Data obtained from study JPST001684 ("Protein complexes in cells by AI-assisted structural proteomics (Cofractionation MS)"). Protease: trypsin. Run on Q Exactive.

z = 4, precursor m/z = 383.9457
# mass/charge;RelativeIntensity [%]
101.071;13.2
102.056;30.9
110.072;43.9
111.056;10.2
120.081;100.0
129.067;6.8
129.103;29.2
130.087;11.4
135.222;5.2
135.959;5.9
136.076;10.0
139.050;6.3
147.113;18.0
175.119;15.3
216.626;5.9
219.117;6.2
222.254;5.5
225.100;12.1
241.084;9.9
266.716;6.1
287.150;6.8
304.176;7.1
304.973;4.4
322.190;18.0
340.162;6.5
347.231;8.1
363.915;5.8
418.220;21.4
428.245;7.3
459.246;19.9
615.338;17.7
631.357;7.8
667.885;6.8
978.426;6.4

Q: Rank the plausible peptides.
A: FRNIEEEGVHFR, 99%

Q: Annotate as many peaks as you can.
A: imm(E) (102.06), imm(H) (110.07), imm(F) (120.08), y(1) (175.12), b(2)-17 (287.15), b(2) (304.18), y(2) (322.19), b(3) (418.22), y(3) (459.25), y(5) (615.34)

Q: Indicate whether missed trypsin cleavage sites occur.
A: 1 found, after R2.